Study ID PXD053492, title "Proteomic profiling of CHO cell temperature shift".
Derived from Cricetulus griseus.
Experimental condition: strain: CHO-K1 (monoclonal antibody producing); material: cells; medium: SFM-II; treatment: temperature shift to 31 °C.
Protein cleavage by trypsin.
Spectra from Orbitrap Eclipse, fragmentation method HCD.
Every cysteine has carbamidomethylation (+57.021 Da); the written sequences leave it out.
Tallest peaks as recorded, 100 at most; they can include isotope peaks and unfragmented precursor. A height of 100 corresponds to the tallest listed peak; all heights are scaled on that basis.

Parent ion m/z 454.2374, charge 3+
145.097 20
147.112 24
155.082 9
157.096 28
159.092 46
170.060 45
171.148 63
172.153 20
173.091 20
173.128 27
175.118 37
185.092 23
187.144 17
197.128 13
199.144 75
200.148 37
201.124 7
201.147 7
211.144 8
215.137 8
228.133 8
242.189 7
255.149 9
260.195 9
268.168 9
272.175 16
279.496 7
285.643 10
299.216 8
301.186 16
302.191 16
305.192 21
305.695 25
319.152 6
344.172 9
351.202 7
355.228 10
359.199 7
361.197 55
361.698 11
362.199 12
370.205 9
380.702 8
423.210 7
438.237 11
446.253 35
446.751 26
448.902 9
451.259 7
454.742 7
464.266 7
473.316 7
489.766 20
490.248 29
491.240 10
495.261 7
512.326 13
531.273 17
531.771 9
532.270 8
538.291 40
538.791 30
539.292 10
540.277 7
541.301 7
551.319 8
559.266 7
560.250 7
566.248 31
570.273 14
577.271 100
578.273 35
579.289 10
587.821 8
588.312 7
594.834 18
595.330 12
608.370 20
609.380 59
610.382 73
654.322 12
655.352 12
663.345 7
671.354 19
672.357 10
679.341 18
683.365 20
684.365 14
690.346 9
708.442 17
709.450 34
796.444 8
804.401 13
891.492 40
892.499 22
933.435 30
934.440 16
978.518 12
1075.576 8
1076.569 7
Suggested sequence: WIKENISEWR, 99%
Mods: none | Formula: C63H93N17O17 | Precursor mass error: -2.3 ppm | Bond coverage: 9 of 9 | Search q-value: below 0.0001 | Neutral mass: 1359.690 Da
Peak annotations:
mz,ion
159.092,immonium W
175.118,y(1)
272.175,a(2)
344.172,y(2)-NH3
361.197,y(2)
362.199,y(2) isotope
490.248,y(3)
531.273,y(8)++
531.771,y(8)++ isotope
532.270,y(8)++ 2nd isotope
540.277,b(4)-NH3
559.266,y(4)-H2O
560.250,y(4)-NH3
577.271,y(4)
578.273,y(4) isotope
587.821,y(9)++
654.322,b(5)-NH3
671.354,b(5)
672.357,b(5) isotope
690.346,y(5)
804.401,y(6)
933.435,y(7)
934.440,y(7) isotope
Likely co-fragmented peptide: ATLPSPDKLSGFK/3 at m/z 454.25, with y(1) 147.112, b(2) 173.091, y(3) 351.202, y(4) 438.237, y(5) 551.319, y(8) 891.492, y(9) 978.518, y(10) 1075.576